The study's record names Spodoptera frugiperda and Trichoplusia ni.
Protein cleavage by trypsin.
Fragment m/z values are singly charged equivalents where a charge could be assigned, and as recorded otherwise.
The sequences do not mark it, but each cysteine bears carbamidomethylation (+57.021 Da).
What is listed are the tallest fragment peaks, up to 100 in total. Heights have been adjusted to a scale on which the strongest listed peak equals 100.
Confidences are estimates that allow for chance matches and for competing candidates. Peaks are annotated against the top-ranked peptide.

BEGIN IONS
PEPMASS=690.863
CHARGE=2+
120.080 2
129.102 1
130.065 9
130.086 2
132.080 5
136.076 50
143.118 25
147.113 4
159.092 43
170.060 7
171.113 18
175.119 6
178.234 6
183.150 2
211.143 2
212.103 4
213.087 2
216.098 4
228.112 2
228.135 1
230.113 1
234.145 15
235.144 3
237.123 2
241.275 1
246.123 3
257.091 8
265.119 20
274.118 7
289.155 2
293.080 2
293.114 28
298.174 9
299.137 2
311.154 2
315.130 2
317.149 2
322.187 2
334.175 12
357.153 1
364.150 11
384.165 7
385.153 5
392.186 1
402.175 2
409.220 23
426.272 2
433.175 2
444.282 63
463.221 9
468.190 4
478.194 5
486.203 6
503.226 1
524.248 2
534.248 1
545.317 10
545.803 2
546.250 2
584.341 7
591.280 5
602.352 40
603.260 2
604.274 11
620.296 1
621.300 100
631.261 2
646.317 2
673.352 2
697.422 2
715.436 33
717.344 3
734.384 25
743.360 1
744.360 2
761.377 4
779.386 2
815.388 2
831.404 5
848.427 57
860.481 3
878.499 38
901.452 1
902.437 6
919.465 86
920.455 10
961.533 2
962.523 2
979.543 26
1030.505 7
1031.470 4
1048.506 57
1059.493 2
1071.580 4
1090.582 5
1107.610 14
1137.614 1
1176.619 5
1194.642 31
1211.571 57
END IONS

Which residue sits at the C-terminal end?
Lysine, written K.

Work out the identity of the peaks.
147.113 [y(1)] | 234.145 [y(2)] | 444.282 [y(4)] | 602.352 [y(6)] | 715.436 [y(7)] | 878.499 [y(8)] | 979.543 [y(9)] | 1107.610 [y(10)] | 1194.642 [y(11)] | 274.118 [b(2)] | 402.175 [b(3)] | 503.226 [b(4)] | 129.102 [y(1)-H2O] | 130.086 [y(1)-NH3] | 426.272 [y(4)-H2O] | 584.341 [y(6)-H2O] | 697.422 [y(7)-H2O] | 860.481 [y(8)-H2O] | 961.533 [y(9)-H2O] | 962.523 [y(9)-NH3] | 1090.582 [y(10)-NH3] | 1176.619 [y(11)-H2O] | 384.165 [b(3)-H2O] | 385.153 [b(3)-NH3] | 486.203 [b(4)-NH3] | 246.123 [a(2)] | 299.137 [int SQT-H2O] | 317.149 [int SQT] | 334.175 [int YLG] | 136.076 [Imm-Y] | 159.092 [Imm-W]

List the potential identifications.
WSQTYLGTPLSK
Confidence: very high

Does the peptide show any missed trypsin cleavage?
Missed sites: 0.

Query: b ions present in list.
b2, b3 and b4.

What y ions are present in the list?
y1, y2, y4, y6, y7, y8, y9, y10 and y11.